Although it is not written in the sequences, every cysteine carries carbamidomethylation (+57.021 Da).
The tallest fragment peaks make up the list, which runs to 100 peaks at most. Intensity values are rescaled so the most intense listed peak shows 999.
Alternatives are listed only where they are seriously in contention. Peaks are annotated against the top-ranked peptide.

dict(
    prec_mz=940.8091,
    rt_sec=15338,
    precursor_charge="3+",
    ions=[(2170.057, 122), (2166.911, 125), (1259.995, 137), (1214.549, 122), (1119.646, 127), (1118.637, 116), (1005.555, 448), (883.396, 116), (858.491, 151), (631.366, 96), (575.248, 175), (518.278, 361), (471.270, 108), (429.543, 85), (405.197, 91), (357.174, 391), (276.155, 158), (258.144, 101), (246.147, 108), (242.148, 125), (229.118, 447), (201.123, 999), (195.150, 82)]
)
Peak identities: 276.155 [y2 +EK]; 405.197 [y3 +E]; 518.278 [y4 +L]; 631.366 [y5 +L]; 858.491 [y7 +NL]; 1005.555 [y8 +F]; 1118.637 [y9 +I]; 229.118 [b2 +DI]; 357.174 [b3 +Q]; 258.144 [y2-H2O]; 201.123 [a2]; 242.148 [int IQ]; 575.248 [int PFSQD]; 1119.646 [y9 M+1]
Possible identities:
- DIQPFSQDPTQLAEMIFNLLLEEK picked at isotope +1	0.35
- DIQPFSQ[Deamidated]DPTQLAEMIFNLLLEEK	0.25
- DIQPFSQDPTQ[Deamidated]LAEMIFNLLLEEK	0.25

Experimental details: Sample species: Homo sapiens. Sample conditions: material: cell line; strain: OVSAHO. Protein cleavage by trypsin. Dissociation method: HCD.